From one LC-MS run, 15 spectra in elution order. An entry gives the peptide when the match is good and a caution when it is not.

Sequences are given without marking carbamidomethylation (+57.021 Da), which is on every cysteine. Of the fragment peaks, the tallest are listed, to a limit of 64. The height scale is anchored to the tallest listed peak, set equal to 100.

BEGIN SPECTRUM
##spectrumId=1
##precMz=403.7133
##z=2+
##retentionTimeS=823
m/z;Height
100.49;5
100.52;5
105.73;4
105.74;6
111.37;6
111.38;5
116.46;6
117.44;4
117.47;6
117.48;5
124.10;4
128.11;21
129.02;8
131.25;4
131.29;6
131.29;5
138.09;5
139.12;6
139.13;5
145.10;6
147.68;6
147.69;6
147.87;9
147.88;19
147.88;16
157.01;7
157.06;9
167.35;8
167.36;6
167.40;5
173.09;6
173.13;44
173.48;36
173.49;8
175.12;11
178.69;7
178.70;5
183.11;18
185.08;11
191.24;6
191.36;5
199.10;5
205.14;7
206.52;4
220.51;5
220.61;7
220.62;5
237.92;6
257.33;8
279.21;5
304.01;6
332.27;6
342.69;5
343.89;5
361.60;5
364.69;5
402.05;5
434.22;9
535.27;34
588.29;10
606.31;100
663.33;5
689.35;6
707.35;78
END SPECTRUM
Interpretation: VTATCVR
Match probability: 95%
Chemical formula: C32H59N11O11S | Theoretical neutral mass: 805.4116 Da | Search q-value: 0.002 | From protein: Aspartate-semialdehyde dehydrogenase (asd, Q726Q8)
Peak identities: 145.10 -> internal TA-28 | 173.09 -> internal TA | 173.13 -> a2 | 175.12 -> y1 | 183.11 -> b2-18 | 434.22 -> y3 | 535.27 -> y4 | 588.29 -> y5-18 | 606.31 -> y5 | 689.35 -> y6-18 | 707.35 -> y6

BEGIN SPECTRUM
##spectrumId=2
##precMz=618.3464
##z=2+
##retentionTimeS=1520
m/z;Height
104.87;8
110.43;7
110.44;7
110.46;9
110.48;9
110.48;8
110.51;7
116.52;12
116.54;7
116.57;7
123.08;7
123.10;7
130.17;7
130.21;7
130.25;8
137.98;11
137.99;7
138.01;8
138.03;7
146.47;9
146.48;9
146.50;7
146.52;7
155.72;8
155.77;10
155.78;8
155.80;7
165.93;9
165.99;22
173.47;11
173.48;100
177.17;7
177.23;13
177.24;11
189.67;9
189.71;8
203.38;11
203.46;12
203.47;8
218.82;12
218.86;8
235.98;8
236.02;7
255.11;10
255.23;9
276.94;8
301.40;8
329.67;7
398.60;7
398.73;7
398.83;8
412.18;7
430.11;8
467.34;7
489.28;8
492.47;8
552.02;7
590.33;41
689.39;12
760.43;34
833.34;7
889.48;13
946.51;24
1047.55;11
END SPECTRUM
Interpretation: GERVSKSGFLR
Match probability: 60%
Next best: none of these [40%]
Peak identities: -
Probably mixed in: STTGEAVTSAVGR [z=2] - 590.33 -> y6 | 689.39 -> y7 | 760.43 -> y8 | 889.48 -> y9 | 1047.55 -> y11

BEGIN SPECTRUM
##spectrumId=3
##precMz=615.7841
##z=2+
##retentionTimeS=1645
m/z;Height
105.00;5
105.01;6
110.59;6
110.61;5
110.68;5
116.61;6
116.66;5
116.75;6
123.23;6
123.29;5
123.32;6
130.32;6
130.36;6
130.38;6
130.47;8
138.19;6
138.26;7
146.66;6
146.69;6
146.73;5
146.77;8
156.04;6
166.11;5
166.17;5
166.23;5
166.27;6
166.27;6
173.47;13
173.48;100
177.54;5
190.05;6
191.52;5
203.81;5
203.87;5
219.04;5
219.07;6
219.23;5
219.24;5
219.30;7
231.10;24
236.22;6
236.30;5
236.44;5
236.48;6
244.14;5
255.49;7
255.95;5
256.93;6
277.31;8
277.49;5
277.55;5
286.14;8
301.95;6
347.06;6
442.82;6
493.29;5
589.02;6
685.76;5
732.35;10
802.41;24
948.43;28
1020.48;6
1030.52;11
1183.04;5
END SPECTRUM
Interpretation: NPASEADELER
Match probability: 60%
Next best: none of these [40%]
Peak identities: 732.35 -> y6 | 948.43 -> y8

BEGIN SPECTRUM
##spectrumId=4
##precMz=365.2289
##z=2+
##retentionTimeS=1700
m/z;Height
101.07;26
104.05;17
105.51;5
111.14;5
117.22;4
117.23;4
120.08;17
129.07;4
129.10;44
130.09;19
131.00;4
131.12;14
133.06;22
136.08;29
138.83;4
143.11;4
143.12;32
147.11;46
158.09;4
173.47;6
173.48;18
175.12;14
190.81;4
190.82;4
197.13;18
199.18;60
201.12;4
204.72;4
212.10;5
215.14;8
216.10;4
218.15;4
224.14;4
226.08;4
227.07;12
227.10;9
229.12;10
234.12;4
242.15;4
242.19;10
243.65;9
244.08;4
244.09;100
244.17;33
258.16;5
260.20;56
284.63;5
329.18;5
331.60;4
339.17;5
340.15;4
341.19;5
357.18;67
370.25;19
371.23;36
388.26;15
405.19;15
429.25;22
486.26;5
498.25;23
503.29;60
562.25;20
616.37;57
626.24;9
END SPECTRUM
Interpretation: AGDILLK
Match probability: 50%
Next best: none of these [50%]
Peak identities: 101.07 -> a2 | 129.07 -> b2 | 129.10 -> y1-18 | 130.09 -> y1-17 | 147.11 -> y1 | 216.10 -> a3 | 226.08 -> b3-18 | 242.19 -> y2-18 | 244.09 -> b3 | 260.20 -> y2 | 329.18 -> a4 | 339.17 -> b4-18 | 357.18 -> b4

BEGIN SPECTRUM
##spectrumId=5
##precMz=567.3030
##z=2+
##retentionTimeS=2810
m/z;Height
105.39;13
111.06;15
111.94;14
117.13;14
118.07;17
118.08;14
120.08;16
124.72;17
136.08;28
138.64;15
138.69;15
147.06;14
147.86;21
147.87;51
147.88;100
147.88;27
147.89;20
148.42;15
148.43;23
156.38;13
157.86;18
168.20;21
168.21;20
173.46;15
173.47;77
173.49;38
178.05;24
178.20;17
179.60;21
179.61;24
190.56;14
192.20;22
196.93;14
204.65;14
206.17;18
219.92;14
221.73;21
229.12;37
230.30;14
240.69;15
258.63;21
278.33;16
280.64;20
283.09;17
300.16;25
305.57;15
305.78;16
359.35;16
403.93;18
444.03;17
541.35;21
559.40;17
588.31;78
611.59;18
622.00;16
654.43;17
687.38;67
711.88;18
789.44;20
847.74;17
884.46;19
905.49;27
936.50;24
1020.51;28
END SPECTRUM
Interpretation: IDAFVAEVNR
Match probability: 75%
Next best: none of these [25%]
Peak identities: 120.08 -> imm. F | 229.12 -> b2 | 300.16 -> b3 | 588.31 -> y5 | 687.38 -> y6 | 905.49 -> y8 | 1020.51 -> y9

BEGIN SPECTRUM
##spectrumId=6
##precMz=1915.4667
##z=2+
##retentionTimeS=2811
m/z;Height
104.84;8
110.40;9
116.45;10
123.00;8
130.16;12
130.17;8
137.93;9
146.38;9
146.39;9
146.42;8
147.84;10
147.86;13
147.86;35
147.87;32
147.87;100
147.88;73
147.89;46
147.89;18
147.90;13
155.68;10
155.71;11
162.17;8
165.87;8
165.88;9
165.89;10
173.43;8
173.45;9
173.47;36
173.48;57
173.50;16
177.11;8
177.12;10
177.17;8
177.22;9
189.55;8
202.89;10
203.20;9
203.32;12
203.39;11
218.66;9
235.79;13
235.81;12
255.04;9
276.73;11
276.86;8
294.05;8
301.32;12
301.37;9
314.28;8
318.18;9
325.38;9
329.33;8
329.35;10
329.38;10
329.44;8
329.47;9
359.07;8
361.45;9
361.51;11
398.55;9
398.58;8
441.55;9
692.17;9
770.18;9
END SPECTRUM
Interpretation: no peptide assigned

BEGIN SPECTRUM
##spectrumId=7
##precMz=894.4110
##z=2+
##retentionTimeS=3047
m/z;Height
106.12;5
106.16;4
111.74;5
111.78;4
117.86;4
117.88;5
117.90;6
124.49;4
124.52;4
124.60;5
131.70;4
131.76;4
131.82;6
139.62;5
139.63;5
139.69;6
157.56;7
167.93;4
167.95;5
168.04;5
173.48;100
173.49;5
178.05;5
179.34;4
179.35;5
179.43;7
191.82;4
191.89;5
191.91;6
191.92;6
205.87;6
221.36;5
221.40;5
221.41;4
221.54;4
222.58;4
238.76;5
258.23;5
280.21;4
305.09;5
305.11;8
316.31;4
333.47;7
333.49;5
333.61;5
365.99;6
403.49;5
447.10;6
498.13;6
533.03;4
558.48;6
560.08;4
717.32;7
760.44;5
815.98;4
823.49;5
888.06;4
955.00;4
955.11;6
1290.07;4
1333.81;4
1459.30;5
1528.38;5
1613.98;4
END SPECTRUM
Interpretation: NCYQNYNAAVNLTSR
Match probability: 60%
Next best: none of these [40%]
Peak identities: 760.44 -> y7

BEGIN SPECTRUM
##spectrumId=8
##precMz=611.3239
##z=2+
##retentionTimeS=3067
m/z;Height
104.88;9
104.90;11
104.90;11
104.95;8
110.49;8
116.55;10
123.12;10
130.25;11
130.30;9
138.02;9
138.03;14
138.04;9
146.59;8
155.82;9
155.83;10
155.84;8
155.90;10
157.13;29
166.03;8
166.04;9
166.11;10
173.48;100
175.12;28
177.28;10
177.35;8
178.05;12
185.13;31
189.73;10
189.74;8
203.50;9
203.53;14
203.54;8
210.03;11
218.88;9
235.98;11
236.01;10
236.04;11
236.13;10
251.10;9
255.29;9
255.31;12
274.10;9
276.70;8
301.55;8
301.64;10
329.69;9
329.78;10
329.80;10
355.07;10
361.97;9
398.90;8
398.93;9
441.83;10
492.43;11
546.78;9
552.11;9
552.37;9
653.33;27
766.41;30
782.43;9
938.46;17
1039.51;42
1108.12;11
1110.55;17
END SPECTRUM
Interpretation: none found
A peptide near this m/z would explain some peaks: LATGDLSYIDR [z=2] - 175.12 -> y1 | 185.13 -> b2 | 653.33 -> y5 | 766.41 -> y6 | 938.46 -> y8 | 1039.51 -> y9 | 1110.55 -> y10

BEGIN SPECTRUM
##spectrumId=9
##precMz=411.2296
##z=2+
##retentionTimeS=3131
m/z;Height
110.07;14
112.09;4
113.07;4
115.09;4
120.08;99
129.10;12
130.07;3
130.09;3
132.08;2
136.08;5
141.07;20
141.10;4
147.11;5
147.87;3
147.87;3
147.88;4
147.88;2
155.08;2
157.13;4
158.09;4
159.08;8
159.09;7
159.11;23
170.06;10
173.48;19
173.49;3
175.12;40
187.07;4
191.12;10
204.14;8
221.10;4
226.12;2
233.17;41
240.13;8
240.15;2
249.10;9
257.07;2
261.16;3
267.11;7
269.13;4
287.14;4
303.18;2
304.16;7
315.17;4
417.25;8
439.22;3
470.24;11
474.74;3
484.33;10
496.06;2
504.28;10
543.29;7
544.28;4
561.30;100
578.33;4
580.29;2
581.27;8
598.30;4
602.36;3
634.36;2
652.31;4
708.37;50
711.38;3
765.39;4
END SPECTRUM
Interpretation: LFGSIER
Match probability: 98%
Chemical formula: C37H60N10O11 | Theoretical neutral mass: 820.4443 Da | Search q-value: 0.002 | From protein: endopeptidase La (DVU_1472, Q72C12)
Peak identities: 112.09 -> imm. R-17 | 120.08 -> imm. F | 158.09 -> y1-17 | 175.12 -> y1 | 233.17 -> a2 | 261.16 -> b2 | 287.14 -> y2-17 | 304.16 -> y2 | 417.25 -> y3 | 504.28 -> y4 | 543.29 -> y5-18 | 544.28 -> y5-17 | 561.30 -> y5 | 708.37 -> y6

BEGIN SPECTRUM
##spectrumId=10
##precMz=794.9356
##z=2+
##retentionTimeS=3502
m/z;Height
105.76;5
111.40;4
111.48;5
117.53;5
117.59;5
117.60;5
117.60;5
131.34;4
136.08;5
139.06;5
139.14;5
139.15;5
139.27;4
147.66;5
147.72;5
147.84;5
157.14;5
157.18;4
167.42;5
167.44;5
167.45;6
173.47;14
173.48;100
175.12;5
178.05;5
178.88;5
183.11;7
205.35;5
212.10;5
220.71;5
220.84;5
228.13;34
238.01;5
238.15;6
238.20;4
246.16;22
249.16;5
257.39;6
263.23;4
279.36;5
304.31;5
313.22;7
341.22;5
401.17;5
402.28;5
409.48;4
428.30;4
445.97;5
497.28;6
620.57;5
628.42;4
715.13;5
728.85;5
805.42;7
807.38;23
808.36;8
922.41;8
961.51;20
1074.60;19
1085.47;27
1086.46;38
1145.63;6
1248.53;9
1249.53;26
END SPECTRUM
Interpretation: TQTLALGVSQISAGSR
Match probability: 85%
Next best: none of these [15%]
Chemical formula: C66H117N21O24 | Theoretical neutral mass: 1587.8580 Da | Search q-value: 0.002 | From protein: ThiH protein, putative (DVU_1765, Q72B71)
Peak identities: 175.12 -> y1 | 212.10 -> b2-18 | 497.28 -> b5-18 | 805.42 -> y8 | 961.51 -> y10 | 1074.60 -> y11 | 1145.63 -> y12
Probably mixed in: GAVLYYDGQFNDAR [z=2] - 228.13 -> b3 | 246.16 -> y2 | 341.22 -> b4 | 807.38 -> y7 | 922.41 -> y8 | 1085.47 -> y9 | 1248.53 -> y10

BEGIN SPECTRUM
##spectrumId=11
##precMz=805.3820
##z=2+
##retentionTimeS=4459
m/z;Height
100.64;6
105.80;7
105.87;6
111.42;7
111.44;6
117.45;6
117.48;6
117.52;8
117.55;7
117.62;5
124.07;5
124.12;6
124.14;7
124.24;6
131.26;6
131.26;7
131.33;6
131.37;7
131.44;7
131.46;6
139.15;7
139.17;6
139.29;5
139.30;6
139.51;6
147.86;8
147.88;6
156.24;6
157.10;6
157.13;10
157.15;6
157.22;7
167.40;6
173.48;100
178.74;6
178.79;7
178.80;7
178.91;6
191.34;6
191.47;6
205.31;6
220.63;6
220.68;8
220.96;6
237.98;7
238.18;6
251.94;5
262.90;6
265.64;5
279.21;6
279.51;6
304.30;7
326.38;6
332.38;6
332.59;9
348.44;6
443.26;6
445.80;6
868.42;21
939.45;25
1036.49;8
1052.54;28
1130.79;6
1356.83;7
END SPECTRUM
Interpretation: ANDAWLASVESGAYR
Match probability: 60%
Next best: none of these [40%]
Peak identities: 868.42 -> y8 | 939.45 -> y9 | 1052.54 -> y10

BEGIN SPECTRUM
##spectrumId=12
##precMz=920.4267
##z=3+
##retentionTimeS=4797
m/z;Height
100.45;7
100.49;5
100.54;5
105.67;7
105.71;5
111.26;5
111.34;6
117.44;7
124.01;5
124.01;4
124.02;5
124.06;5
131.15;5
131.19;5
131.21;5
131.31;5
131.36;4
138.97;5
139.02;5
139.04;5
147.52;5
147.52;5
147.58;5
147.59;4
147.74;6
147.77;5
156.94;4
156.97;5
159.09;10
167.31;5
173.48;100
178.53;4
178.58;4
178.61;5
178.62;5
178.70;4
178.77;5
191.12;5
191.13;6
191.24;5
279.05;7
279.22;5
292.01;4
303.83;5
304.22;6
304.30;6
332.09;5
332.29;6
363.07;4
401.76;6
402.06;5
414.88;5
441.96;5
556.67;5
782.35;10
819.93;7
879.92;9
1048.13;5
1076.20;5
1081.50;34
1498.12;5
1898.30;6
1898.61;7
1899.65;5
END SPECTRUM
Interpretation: no confident match

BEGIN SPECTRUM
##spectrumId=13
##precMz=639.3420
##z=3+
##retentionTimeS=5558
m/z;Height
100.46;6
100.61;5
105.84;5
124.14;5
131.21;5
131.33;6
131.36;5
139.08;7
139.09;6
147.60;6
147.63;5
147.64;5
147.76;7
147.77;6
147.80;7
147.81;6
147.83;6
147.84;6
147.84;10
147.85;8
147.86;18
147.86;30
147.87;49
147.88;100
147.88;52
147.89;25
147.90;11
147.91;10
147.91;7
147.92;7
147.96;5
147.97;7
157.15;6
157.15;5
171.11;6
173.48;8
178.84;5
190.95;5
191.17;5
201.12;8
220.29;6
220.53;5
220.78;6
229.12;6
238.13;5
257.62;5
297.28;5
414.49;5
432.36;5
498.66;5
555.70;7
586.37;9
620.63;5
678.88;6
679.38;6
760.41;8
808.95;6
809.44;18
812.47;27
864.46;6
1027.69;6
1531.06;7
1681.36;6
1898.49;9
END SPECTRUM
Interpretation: LGEPYVDEVEKLNAIAR
Match probability: 70%
Next best: none of these [30%]
Peak identities: 171.11 -> b2 | 678.88 -> y12^2 | 679.38 -> y12^2 iso1 | 760.41 -> y13^2 | 808.95 -> y14^2 | 864.46 -> y15-18^2

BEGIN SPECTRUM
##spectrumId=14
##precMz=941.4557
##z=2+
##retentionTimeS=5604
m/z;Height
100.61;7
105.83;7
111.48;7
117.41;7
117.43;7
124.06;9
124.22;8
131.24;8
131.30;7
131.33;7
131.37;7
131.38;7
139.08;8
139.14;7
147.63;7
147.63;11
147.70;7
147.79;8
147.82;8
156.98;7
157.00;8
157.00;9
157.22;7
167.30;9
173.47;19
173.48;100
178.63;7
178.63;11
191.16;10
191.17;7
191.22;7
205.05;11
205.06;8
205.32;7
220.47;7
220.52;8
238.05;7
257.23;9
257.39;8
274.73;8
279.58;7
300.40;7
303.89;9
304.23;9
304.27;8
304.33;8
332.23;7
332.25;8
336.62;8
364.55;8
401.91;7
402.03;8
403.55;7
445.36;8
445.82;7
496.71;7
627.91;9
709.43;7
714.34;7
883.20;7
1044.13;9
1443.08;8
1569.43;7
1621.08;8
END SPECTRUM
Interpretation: unidentified

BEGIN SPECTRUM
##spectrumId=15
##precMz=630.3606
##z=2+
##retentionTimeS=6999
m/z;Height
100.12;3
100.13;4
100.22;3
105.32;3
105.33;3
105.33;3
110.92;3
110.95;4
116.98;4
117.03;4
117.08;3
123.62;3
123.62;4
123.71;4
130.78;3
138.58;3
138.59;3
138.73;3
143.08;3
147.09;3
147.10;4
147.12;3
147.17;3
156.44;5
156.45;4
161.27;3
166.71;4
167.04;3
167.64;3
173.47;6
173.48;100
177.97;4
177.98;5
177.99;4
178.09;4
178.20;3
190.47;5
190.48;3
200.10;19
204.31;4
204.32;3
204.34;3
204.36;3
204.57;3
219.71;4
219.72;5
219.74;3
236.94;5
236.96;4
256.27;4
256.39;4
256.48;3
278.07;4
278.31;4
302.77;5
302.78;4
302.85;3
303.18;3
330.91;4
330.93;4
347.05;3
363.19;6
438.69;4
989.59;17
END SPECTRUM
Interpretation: none found

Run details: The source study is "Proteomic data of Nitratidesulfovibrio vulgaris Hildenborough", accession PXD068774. The sample was prepared from Nitratidesulfovibrio vulgaris str. Hildenborough. Digestion protease: trypsin. Recorded with HCD fragmentation (instrument: Orbitrap Fusion).